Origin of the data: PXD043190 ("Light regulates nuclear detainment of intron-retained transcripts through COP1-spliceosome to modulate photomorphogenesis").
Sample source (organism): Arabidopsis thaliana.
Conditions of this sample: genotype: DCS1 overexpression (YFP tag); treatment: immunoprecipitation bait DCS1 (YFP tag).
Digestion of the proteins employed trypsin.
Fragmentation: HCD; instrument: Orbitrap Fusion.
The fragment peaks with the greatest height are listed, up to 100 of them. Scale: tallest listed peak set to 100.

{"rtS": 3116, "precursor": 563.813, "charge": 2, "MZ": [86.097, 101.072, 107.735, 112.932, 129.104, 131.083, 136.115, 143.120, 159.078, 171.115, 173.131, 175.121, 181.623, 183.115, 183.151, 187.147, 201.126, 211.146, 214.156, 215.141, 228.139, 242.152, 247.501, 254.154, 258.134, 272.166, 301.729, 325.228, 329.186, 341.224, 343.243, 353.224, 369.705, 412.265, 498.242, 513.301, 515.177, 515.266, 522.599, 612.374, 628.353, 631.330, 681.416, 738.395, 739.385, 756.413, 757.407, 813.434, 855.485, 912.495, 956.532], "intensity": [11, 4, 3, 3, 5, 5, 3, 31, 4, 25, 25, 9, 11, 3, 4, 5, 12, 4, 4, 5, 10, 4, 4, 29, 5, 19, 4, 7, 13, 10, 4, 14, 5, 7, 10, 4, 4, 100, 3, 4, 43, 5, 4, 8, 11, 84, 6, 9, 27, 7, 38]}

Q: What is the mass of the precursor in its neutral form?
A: Multiplying (m/z − 1.00728) by 2 gives a neutral mass of 1125.611 Da.

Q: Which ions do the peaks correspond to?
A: 175.12 is y1 +R, 515.27 is y5, 258.13 is y5++, 628.35 is y6 +L, 756.41 is y7 +Q, 855.49 is y8 +V, 956.53 is y9 +T, 171.12 is b2 +AV, 272.17 is b3 +T, 612.37 is b6 +VQL, 498.24 is y5-NH3, 738.40 is y7-H2O, 739.39 is y7-NH3, 369.71 is y7-H2O++, 254.15 is b3-H2O, 353.22 is b4-H2O, 143.12 is a2, 173.13 is internal VT-CO, 183.12 is internal VT-H2O, 183.15 is internal LP-CO, 201.13 is internal VT, 211.15 is internal LP, 214.16 is internal QL-CO, 228.14 is internal VQ, 242.15 is internal QL, 329.19 is internal TVQ, 341.22 is internal VQL, 86.10 is Imm-L/I, 101.07 is Imm-Q

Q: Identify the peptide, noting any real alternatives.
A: AVTVQLPGGER (confidence 0.99)

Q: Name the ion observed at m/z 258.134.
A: What appears at m/z 258.134 is y5++, namely the last 5 residues (PGGER), charge 2+.